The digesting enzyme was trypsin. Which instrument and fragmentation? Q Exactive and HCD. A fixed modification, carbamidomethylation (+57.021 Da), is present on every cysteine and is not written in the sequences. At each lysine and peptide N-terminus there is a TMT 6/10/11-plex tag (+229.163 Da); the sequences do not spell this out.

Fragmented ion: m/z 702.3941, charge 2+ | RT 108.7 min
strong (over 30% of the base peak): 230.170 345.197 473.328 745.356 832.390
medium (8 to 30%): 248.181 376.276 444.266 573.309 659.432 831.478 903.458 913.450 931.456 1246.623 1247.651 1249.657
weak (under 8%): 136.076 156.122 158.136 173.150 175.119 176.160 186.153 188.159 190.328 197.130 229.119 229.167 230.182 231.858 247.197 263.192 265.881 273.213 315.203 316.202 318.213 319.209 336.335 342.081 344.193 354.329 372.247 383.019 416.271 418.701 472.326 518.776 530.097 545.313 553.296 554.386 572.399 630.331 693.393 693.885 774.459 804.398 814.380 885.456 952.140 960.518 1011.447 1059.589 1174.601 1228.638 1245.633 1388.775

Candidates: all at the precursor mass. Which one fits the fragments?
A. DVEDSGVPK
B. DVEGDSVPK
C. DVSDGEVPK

Choice B, DVEGDSVPK. Matches (b and y ions) = 11 for A, 15 for B and 9 for C.

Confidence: 0.99
What each peak is:
376.276  y1 +K
473.328  y2 +P
572.399  y3 +V
659.432  y4 +S
774.459  y5 +D
831.478  y6 +G
960.518  y7 +E
1059.589  y8 +V
345.197  b1 +D
444.266  b2 +V
573.309  b3 +E
630.331  b4 +G
745.356  b5 +D
832.390  b6 +S
931.456  b7 +V
554.386  y3-H2O
814.380  b6-H2O
913.450  b7-H2O
416.271  a2
545.313  a3
804.398  a6
903.458  a7
693.393  precursor-H2O 2+
693.885  precursor-NH3 2+
197.130  int VP
229.119  int VE
230.170  intact tag